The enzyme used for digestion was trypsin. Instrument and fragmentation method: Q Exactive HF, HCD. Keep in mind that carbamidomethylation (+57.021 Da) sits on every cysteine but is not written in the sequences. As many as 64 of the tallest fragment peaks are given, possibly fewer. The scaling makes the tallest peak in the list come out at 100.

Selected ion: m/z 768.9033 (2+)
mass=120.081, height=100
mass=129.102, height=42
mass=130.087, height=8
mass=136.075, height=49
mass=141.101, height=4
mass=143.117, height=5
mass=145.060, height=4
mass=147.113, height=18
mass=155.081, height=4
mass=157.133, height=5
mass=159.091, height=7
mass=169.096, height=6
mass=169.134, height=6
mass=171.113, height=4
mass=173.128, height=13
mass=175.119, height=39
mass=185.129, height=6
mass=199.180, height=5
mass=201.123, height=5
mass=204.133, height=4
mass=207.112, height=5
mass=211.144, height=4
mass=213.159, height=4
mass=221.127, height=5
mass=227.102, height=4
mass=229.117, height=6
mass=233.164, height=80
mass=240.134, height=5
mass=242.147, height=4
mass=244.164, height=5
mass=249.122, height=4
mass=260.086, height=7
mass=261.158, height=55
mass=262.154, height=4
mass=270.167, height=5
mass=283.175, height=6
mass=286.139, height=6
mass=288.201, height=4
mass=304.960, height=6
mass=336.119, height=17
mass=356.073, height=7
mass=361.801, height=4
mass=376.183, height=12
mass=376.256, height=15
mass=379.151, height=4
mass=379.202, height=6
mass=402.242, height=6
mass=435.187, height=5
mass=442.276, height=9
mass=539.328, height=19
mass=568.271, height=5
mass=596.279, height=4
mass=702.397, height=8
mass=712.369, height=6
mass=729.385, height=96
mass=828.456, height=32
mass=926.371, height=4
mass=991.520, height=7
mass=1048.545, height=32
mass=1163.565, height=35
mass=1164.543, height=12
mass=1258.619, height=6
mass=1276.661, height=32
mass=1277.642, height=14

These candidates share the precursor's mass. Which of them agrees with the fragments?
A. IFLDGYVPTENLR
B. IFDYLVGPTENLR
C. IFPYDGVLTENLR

Candidate A: IFLDGYVPTENLR. How many b and y ions does each candidate match? 11 for A, 8 for B and 6 for C.

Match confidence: near certain, 99%
Interpreted peaks: 120.081 imm F, 729.385 y6, 233.164 a2, 261.158 b2, 136.075 imm Y, 175.119 y1, 1163.565 y10, 1276.661 y11, 1048.545 y9, 828.456 y7, 336.119 int DGY, 991.520 y8, 402.242 y3, 1258.619 y11-H2O, 286.139 int LDG, 712.369 y12(2+), 229.117 int LD, 201.123 int LD-CO, 435.187 int DGYV, 288.201 y2